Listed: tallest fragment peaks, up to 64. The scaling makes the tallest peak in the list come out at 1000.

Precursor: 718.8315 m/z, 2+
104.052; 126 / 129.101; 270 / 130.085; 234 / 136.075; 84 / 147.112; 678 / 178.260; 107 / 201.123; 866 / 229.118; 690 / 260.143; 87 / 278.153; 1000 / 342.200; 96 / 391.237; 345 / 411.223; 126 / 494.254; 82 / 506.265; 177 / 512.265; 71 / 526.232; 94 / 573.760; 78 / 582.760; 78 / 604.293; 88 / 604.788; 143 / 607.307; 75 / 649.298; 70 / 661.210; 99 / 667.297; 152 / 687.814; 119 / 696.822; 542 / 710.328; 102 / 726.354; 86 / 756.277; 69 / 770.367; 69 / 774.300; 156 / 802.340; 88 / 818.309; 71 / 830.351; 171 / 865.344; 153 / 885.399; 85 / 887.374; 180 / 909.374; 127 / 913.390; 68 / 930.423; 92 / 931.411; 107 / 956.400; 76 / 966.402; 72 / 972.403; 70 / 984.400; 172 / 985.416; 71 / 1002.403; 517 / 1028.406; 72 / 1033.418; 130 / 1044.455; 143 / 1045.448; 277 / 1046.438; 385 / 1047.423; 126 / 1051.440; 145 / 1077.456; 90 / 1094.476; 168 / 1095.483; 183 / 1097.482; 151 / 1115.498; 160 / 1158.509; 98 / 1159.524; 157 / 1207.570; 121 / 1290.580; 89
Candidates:
  DILSVDYTDIMK with an aluminium ion in place of three protons (+23.958 Da) (unlocalised) (90%)
Neutral mass: 1435.648 Da
Annotated peaks: 278.153 y2 | 201.123 a2 | 229.118 b2 | 147.112 y1 | 1046.438 b9 | 391.237 y3 | 129.101 y1-H2O | 130.085 y1-NH3 | 506.265 y4 | 830.351 b7 | 1159.524 b10 | 667.297 b6 | 909.374 y7 | 104.052 M immonium | 411.223 b4-H2O | 931.411 b8 | 710.328 p-NH3++ | 342.200 b3 | 1077.456 y9-H2O | 260.143 y2-H2O | 136.075 Y immonium | 607.307 y5 | 1028.406 b9-H2O | 770.367 y6 | 913.390 b8-H2O

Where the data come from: Sample conditions: organism: Saccharomyces cerevisiae. Cleaved with trypsin. Method used for fragmentation: HCD.